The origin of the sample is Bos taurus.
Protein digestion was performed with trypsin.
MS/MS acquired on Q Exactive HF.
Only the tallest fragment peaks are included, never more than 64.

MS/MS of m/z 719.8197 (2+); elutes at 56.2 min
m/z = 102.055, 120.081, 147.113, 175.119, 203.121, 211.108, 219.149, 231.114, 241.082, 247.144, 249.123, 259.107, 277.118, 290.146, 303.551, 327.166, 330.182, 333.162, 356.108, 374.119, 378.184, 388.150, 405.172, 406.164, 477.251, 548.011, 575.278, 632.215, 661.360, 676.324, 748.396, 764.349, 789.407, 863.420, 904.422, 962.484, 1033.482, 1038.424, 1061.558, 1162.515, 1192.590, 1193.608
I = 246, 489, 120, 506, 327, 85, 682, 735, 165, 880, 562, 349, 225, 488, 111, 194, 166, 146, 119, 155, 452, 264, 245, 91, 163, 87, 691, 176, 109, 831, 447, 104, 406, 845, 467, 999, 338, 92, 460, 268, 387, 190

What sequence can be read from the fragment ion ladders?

With a charge of 2+, the precursor at m/z 719.8197 amounts to 1437.625 Da as a neutral molecule.

y series read C-terminus first; origin at water plus a proton (19.018):
y1 175.119: +156.101 = R
y2 290.146: +115.027 = D
y3 405.172: +115.026 = D
y5 575.278: +170.106 = a gap that may be A + V, or G + L/I (this step gives no order)
y6 676.324: +101.046 = T
y7 789.407: +113.083 = L/I
y8 904.422: +115.015 = D
y9 1033.482: +129.060 = E
y10 1162.515: +129.033 = E
Gap from the last y ion to MH+: 276.12 = a gap that may be E + F (this step gives no order)

b ladder, read from the N-terminal end, beginning with a proton (1.007):
b2 277.118: +276.111 = a gap that may be E + F (this step gives no order)
b3 406.164: +129.046 = E

That gives <gap 276.111>EEDLT<gap 170.106>DDR; these steps do not settle the rest. Read L as L or I.

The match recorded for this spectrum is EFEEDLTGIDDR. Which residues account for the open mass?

276.111: EF, 276.111 by calculation
170.106: GI, 170.106 by calculation
Total: 1437.626 Da calculated, 1437.625 Da from the precursor.

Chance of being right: 99%
Peaks accounted for:
102.055 → a1+
120.081 → immonium F
175.119 → y1+
249.123 → a2+
259.107 → b2-H2O+
277.118 → b2+
290.146 → y2+
356.108 → internal-EED-H2O
374.119 → internal-EED
388.150 → b3-H2O+
405.172 → y3+
406.164 → b3+
575.278 → y5+
632.215 → b5-H2O+
676.324 → y6+
789.407 → y7+
904.422 → y8+
1033.482 → y9+
1162.515 → y10+